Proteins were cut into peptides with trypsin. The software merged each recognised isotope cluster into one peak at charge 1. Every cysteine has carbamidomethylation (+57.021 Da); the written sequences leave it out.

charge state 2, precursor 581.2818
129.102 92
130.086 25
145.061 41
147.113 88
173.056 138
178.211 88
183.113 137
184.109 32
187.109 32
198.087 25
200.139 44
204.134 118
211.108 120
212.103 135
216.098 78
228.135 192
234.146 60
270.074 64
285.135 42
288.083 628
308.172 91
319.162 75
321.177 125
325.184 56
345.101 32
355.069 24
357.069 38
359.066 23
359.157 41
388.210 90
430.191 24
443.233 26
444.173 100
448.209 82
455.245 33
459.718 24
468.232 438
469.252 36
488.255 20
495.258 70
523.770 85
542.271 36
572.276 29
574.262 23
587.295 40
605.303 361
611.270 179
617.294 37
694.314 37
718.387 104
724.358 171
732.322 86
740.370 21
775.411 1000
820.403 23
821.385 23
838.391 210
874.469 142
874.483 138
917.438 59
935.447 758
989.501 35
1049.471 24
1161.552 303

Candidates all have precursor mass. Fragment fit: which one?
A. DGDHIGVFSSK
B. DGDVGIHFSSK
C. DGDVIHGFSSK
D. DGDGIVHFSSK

Candidate B, DGDVGIHFSSK. The matched b and y ions number 10 for A, 15 for B, 12 for C and 12 for D.

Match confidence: near certain, 99%
What each peak is: y7 at 775.41, b3 at 288.08, y5 at 605.30, parent at 1161.55, b2 at 173.06, y8 at 874.48, y3 at 321.18, y6 at 718.39, b5 at 444.17, y1-H2O at 129.10, internal GIH at 308.17, y7²⁺ at 388.21, y1 at 147.11, y10²⁺ at 523.77, y9²⁺ at 495.26, b3-H2O at 270.07, y2 at 234.15, internal HF at 285.14, a2 at 145.06, y5-H2O at 587.30, b7 at 694.31, y9 at 989.50, parent-H2O²⁺ at 572.28, y1-NH3 at 130.09